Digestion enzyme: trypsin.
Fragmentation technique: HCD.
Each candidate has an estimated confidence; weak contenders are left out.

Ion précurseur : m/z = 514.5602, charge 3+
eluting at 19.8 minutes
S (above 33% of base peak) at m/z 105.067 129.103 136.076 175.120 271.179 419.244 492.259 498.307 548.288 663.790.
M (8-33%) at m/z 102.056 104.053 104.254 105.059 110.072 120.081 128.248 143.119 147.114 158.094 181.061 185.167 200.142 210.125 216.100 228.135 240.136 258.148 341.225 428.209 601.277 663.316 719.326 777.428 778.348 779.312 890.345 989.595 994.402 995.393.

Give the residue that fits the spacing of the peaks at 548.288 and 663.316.
gap=115.028; residue=aspartate (D); residue mass=115.027

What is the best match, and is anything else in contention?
{"SQNRDYDDEPFR": 0.99}

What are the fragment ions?
175.120,y1
419.244,y3
210.125,y3 2+
548.288,y4
663.316,y5
778.348,y6
663.790,y10 2+
216.100,b2
601.277,b5
994.402,b8
158.094,y1-NH3
719.326,y11-NH3 2+
102.056,immonium E
120.081,immonium F
136.076,immonium Y

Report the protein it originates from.
ATP-dependent RNA helicase MSS116, mitochondrial (MSS116, P15424), residues 627 to 638.

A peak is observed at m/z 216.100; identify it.
The ion b2 accounts for m/z 216.100: the first 2 residues (SQ), charge 1+.

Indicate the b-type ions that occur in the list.
b2, b5 and b8.